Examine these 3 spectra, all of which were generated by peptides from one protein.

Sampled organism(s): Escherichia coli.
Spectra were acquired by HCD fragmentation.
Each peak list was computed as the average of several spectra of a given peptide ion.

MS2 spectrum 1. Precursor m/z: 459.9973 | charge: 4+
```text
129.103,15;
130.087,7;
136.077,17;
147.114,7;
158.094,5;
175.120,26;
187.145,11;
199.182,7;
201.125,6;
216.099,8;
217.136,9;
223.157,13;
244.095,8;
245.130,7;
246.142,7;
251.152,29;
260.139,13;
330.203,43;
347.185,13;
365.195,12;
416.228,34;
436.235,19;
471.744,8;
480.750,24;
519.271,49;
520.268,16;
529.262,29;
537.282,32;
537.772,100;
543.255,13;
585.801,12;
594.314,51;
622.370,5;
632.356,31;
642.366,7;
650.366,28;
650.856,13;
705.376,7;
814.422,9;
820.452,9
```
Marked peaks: y1 +R (175.120), y5++ (330.203), y7++ +GD (416.228), y8++ +E (480.750), y9++ +N (537.772), y10++ +I (594.314), y11++ +I (650.856), b2 +HL (251.152), b3 +N (365.195), b4 +A (436.235), b5 +T (537.282), b6 +I (650.366), y1-NH3 (158.094), y5-NH3 (642.366), y7-NH3 (814.422), y8-H2O++ (471.744), y9-NH3++ (529.262), y10-NH3++ (585.801), b3-H2O (347.185), b5-H2O (519.271), b5-H2O++ (260.139), b6-H2O (632.356), a2 (223.157), a6 (622.370), internal NT (216.099), internal NE (244.095), b5-H2O isotope (520.268)
Rank 1: HLNATIINEGDINTRR (prob. 99%)

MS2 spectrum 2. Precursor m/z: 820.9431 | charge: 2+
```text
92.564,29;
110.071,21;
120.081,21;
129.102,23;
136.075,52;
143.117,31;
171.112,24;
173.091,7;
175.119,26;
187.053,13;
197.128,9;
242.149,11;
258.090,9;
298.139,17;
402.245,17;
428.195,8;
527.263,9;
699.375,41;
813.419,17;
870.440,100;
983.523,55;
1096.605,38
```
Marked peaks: y1 +R (175.119), y3 +IN (402.245), y6 +PAE (699.375), y7 +N (813.419), y8 +G (870.440), y9 +L (983.523), y10 +L (1096.605), b2 +GI (171.112), b3 +A (242.149), b5-H2O (428.195), b6-H2O (527.263), a2 (143.117), internal AT (173.091), internal PAE (298.139)
Rank 1: GIATCVLLGNPAEINR (prob. 99%)

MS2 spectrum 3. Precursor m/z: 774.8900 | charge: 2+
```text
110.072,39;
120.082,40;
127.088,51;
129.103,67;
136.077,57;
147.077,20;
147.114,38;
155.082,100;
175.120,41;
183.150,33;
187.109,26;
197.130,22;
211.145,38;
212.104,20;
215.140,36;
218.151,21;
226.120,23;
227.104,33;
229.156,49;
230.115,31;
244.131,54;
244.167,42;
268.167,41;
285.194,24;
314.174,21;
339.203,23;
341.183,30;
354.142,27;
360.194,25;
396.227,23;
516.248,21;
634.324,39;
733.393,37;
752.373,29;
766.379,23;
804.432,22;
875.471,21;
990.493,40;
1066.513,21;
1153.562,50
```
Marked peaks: y1 +K (147.114), y2 +A (218.151), y6 (634.324), y7 +V (733.393), y8 +A (804.432), y9 +A (875.471), y10 +D (990.493), y11 +Y (1153.562), b2 +GP (155.082), b3 +L (268.167), b4 +Q (396.227), y1-H2O (129.103), a2 (127.088), precursor-NH3++ (766.379), internal PL-CO (183.150), internal PL (211.145), internal PLQ (339.203), imm(Y) (136.077)
Rank 1: GPLQYDAAVMADVAK (prob. 99%)

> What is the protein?
Phosphate acetyltransferase (pta, P0A9M8).

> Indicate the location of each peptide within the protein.
HLNATIINEGDINTRR (238-253), GIATCVLLGNPAEINR (428-443), GPLQYDAAVMADVAK (623-637).

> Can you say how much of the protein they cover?
Coverage = 47/714 residues = 7%.